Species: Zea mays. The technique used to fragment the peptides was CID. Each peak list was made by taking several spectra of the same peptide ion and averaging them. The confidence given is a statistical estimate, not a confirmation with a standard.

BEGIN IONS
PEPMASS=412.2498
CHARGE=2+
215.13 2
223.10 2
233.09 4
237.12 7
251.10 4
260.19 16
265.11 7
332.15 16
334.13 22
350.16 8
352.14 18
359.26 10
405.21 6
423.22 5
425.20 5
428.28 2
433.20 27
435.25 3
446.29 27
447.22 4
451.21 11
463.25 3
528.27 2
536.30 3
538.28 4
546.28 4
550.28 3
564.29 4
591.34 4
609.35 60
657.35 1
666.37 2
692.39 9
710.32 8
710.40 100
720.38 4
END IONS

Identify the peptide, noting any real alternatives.
  ITYSVIK (99%)

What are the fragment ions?
710.40 [y6], 609.35 [y5], 446.29 [y4], 334.13 [TYS-H2O internal], 352.14 [TYS internal], 332.15 [YSV-H2O internal], 260.19 [y2], 451.21 [TYSV internal], 359.26 [y3], 692.39 [y6-H2O], 350.16 [YSV internal], 237.12 [TY-CO internal], 265.11 [TY internal], 251.10 [YS internal], 591.34 [y5-H2O], 546.28 [b5-H2O], 564.29 [b5], 447.22 [b4-H2O], 233.09 [YS-H2O internal], 536.30 [a5], 463.25 [YSVI internal], 223.10 [YS-CO internal], 215.13 [b2], 428.28 [y4-H2O]

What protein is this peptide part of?
V-type proton ATPase catalytic subunit A (P49087), residues 507 to 513.

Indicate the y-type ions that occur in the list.
y2, y3, y4, y5 and y6.

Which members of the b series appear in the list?
b2 and b5.

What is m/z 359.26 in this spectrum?
What appears at m/z 359.26 is y3, namely the last 3 residues (VIK), charge 1+.